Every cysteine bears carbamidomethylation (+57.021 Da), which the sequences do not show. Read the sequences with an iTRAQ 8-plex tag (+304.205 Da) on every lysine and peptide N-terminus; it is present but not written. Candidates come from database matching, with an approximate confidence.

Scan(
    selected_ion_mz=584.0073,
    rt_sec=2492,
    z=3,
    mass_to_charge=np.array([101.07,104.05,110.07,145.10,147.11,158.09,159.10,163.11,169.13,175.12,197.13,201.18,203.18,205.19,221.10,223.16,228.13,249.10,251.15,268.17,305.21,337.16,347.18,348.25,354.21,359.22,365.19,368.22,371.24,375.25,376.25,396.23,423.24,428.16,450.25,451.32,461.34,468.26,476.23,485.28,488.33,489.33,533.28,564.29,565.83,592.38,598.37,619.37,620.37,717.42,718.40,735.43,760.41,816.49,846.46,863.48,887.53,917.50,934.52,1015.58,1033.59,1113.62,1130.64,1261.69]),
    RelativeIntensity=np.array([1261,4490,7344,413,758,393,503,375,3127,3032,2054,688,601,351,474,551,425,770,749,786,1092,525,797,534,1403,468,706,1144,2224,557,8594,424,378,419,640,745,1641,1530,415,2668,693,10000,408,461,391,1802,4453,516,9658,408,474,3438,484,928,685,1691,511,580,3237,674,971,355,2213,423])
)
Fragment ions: 175.12 is y1 +R; 371.24 is y3 +PV; 485.28 is y4 +N; 598.37 is y5 +L; 735.43 is y6 +H; 368.22 is y6++; 863.48 is y7 +Q; 934.52 is y8 +A; 1033.59 is y9 +V; 1130.64 is y10 +P; 565.83 is y10++; 1261.69 is y11 +M; 376.25 is b1 +A; 489.33 is b2 +L; 620.37 is b3 +M; 717.42 is b4 +P; 816.49 is b5 +V; 887.53 is b6 +A; 1015.58 is b7 +Q; 158.09 is y1-NH3; 354.21 is y3-NH3; 468.26 is y4-NH3; 718.40 is y6-NH3; 846.46 is y7-NH3; 917.50 is y8-NH3; 1113.62 is y10-NH3; 348.25 is a1; 461.34 is a2; 592.38 is a3; 169.13 is internal-PV-CO; 197.13 is internal-PV; 223.16 is internal-HL-CO; 228.13 is internal-LN; 251.15 is internal-HL; 268.17 is internal-PVA; 337.16 is internal-AQH; 365.19 is internal-HLN; 396.23 is internal-PVAQ; 450.25 is internal-AQHL; 533.28 is internal-PVAQH; 101.07 is imm Q; 104.05 is imm M; 110.07 is imm H
Potential peptides:
1) ALMPVAQHLNPVR [0.99]
Modified residues: only the fixed ones
Elemental formula: C71[13C]7H132N23[15N]O19S
Monoisotopic mass: 1749.0026 Da
Explained intensity: 88%
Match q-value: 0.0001
Precursor neutral mass: 1749.000 Da

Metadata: Sample species: Capra hircus. Sample conditions: strain: Anhui white goat; material: ovary; itraq mix: prepubertal and pubertal ovaries. Protein cleavage by trypsin. Instrument = Q Exactive HF.